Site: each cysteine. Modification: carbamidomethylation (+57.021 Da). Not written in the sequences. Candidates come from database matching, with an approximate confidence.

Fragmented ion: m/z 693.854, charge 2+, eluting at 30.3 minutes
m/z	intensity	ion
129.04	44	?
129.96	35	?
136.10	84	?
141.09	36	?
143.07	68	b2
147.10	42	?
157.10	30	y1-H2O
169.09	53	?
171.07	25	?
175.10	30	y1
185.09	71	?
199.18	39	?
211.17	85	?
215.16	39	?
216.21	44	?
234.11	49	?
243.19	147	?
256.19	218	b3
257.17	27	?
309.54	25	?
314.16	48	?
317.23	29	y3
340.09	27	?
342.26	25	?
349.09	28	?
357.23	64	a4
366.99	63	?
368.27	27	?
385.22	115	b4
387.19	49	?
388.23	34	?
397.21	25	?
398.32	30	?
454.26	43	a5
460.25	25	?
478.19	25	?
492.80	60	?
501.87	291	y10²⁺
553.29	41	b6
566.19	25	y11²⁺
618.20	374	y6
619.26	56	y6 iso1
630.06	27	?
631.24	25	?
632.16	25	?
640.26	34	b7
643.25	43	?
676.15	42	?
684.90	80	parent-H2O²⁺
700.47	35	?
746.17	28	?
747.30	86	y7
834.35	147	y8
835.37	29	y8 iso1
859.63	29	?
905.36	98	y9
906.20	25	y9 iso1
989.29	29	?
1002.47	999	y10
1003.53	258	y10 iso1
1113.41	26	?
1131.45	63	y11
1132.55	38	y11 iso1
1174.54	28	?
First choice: AALEPASEPGFAAR, probability 99%
Theoretical neutral mass: 1385.6939 Da | Cleavages seen: 9 of 13 | Protein: Protein phosphatase 1 regulatory subunit 3E (PPP1R3E, Q9H7J1) | Location: 143-156 | Protein's organism: Homo sapiens | Precursor neutral mass: 1385.693 Da

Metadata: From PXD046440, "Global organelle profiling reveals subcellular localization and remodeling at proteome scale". The study covers Homo sapiens and Human coronavirus OC43. Conditions of this sample: strain: HEK293; material: cells. Enzyme: trypsin. Spectra were recorded on Orbitrap Fusion Lumos using HCD fragmentation. MS2 resolution: low (0.5 m/z tolerance).